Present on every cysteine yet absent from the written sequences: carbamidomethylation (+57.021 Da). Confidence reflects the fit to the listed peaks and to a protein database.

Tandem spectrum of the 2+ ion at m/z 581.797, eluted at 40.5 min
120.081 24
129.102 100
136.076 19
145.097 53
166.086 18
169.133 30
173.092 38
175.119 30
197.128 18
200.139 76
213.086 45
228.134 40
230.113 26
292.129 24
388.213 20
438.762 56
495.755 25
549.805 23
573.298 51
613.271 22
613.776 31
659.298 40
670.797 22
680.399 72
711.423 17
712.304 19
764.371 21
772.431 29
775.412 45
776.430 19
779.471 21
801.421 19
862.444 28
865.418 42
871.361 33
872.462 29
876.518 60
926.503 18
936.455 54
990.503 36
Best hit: TAGASPM(ox)DIKR
Est. probability: 0.95
Theoretical neutral mass: 1161.5812 Da | Observed mass: 1161.579 Da | Peptide ends: one end was not made by the enzyme | Stretches of unproven order: T1-A2, P6-K10
Identified fragments: 175.119 y1 +R, 775.412 y6, 388.213 y6++, 862.444 y7 +S, 990.503 y9 +GA, 495.755 y9++, 173.092 b2 +TA, 230.113 b3 +G, 926.503 y9-CH4SO, 145.097 a2

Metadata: The peptides come from proteins digested with trypsin. MS2 spectra: HCD, acquired on Orbitrap Exploris 480.